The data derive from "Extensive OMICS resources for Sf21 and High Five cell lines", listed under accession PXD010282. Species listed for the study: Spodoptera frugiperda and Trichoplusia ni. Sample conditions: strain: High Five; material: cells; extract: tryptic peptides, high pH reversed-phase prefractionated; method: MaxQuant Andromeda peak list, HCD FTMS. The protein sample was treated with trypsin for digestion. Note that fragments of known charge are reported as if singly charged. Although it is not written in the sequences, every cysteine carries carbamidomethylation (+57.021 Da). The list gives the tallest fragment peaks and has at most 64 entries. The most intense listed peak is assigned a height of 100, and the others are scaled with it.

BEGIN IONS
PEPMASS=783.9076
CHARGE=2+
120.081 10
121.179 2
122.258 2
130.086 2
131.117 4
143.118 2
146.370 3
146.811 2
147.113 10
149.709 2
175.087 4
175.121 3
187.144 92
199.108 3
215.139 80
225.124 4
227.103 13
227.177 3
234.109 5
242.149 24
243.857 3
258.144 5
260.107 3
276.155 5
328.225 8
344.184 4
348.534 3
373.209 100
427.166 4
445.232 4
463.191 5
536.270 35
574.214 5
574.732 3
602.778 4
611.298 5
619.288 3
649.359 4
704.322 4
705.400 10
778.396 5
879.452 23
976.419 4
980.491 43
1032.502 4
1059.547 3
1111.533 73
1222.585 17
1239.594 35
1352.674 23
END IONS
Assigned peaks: 147.113 = y1, 276.155 = y2, 373.209 = y3, 536.270 = y4, 649.359 = y5, 778.396 = y6, 879.452 = y7, 980.491 = y8, 1111.533 = y9, 1239.594 = y10, 1352.674 = y11, 215.139 = b2, 328.225 = b3, 130.086 = y1-NH3, 258.144 = y2-H2O, 611.298 = y10-H2O^2, 187.144 = a2, 199.108 = internal-PE-CO, 227.103 = internal-PE, 227.177 = internal-LL, 242.149 = internal-LQ, 260.107 = internal-QM, 344.184 = internal-TEL, 445.232 = internal-TTEL
Peptide matches: {"TLLQMTTELYPEK": 0.99}
Modifications: none
Elemental formula: C70H115N15O23S
Share of listed intensity explained: 84%
Bonds covered: 11 of 12
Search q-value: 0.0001
Taxon: Trichoplusia ni
Order taken from the database: T1-L2